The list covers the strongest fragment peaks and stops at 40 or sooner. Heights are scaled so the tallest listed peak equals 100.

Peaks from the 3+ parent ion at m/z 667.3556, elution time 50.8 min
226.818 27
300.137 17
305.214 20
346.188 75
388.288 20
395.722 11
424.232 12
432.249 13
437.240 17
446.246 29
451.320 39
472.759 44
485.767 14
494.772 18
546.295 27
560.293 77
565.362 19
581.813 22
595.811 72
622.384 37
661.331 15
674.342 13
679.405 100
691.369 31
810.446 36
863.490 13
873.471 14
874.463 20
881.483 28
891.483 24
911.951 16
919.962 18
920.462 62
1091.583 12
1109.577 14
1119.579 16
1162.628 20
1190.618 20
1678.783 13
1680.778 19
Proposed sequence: [+304.2071]-RDDVTPMAMGGNK[+304.2071]
Chance of being right: 99%
Modified residues: a TMTpro tag on the N-terminus and a TMTpro tag on K13
Chemical formula: C71[13C]14H144N20[15N]4O26S2
Precursor mass error: -1.3 ppm
Matched intensity: 74%
Bond coverage: 10 of 12
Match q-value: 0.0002
Neutral mass: 1999.045 Da
Fragment matches: 679.405 [y_4], 560.293 [b_7++], 346.188 [b_3++], 595.811 [b_8++], 451.320 [y_1], 622.384 [y_3], 810.446 [y_5], 691.369 [b_3], 446.246 [b_5++], 881.483 [y_6], 891.483 [b_5], 874.463 [b_5-NH3], 1162.628 [a_8], 1190.618 [b_8], 305.214 [intact tag], 565.362 [y_2], 494.772 [b_6++], 437.240 [b_5-H2O++], 300.137 [PMA internal], 1119.579 [b_7], 661.331 [b_9++], 485.767 [b_6-H2O++], 1109.577 [y_8], 873.471 [b_5-H2O], 674.342 [b_3-NH3], 863.490 [a_5], 1091.583 [a_7], 395.722 [b_4++]

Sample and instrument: Protein cleavage by trypsin. Instrument = Orbitrap Fusion Lumos.